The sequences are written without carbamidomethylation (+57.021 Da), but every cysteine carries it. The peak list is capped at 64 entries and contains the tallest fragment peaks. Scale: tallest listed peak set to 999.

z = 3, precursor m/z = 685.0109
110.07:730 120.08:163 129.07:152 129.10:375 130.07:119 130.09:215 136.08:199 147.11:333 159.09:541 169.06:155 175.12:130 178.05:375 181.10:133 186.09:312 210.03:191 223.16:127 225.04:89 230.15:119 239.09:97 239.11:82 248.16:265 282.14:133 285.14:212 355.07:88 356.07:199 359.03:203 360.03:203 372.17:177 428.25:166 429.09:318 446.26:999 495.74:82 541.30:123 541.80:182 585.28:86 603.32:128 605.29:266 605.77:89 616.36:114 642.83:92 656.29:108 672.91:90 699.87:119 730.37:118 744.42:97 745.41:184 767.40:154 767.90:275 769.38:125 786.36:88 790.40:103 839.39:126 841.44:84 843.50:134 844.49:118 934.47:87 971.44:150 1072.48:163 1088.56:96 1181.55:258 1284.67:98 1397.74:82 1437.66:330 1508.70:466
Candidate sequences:
- GQWFHISDTHVQ(+0.98)AVPTTK	0.80
- another sequence or form	0.20
Peak identities: 110.07 [imm. H]; 120.08 [imm. F]; 129.10 [y1-H2O]; 130.09 [y1-NH3]; 147.11 [y1]; 159.09 [imm. W]; 169.06 [b2-NH3]; 186.09 [b2]; 230.15 [y2-H2O]; 239.11 [internal-TH]; 248.16 [y2]; 285.14 [internal-FH]; 372.17 [b3]; 428.25 [y4-H2O]; 446.26 [y4]; 541.80 [y10^2]; 616.36 [y6]; 642.83 [y12^2]; 656.29 [b5]; 745.41 [y7]; 767.90 [y14^2]; 769.38 [b6]; 839.39 [b7-NH3]; 841.44 [y15^2]; 844.49 [y8]; 934.47 [y16^2]; 971.44 [b8]; 1072.48 [b9]; 1397.74 [y13]; 1437.66 [b12]; 1508.70 [b13]

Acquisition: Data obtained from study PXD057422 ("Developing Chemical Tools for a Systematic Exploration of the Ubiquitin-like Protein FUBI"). The sample material stems from Homo sapiens. Sample details: strain: HEK293T; material: cell lysate pulldown; extract: neutravidin affinity pulldown. Digestion was done with trypsin. Mass spectrometer used: Orbitrap Exploris 480. Multiply charged fragments may be listed at their singly charged m/z, since the data were charge-deconvoluted.